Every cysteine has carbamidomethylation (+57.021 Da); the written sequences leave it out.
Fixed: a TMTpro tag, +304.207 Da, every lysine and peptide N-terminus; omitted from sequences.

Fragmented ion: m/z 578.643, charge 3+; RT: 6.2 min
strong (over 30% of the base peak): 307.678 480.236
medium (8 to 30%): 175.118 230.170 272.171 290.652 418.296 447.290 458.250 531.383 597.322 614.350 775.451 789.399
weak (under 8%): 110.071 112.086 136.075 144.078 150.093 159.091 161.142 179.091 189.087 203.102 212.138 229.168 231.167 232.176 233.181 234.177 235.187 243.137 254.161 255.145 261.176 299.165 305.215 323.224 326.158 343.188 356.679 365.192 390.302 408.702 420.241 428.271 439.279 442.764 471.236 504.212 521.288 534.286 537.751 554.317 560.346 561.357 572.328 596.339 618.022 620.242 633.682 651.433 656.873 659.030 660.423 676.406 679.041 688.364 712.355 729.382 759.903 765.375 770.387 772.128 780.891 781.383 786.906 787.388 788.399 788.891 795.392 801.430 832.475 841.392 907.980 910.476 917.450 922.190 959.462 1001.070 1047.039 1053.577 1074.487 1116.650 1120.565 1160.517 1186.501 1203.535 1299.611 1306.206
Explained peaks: Imm-R-NH3 = 112.086; Imm-W = 159.091; y1 = 175.118; y2-H2O = 254.161; y2-NH3 = 255.145; y2 = 272.171; y4-NH3²⁺ = 299.165; cleaved tag = 305.215; y4²⁺ = 307.678; internal WR = 343.188; y5-NH3²⁺ = 356.679; y5²⁺ = 365.192; a1 = 390.302; b1 = 418.296; y3 = 428.271; y7-H2O²⁺ = 471.236; y7²⁺ = 480.236; b2 = 531.383; y8²⁺ = 537.751; y4-H2O = 596.339; y4-NH3 = 597.322; y4 = 614.350; b3 = 660.423; y5-NH3 = 712.355; y5 = 729.382; b4 = 775.451; y6-NH3 = 841.392; y7 = 959.462; y8 = 1074.487; b7 = 1120.565; y9-NH3 = 1186.501; y9 = 1203.535
Peptide call: LIEDTEDWRPR
Assignment confidence: very high
Not ruled out: n/a
Chemical formula: C70[13C]7H121N19[15N]2O24
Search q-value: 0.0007
Protein: PDZ and LIM domain protein 5 (PDLIM5, Q96HC4)
Measured neutral mass: 1732.907 Da

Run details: The sample material stems from Homo sapiens. Sample details: run type: fraction series; material: spinal cord tissue; extract: high-pH reversed-phase peptide fraction; fraction: 56. Enzyme: trypsin. Instrument: Orbitrap Astral, HCD.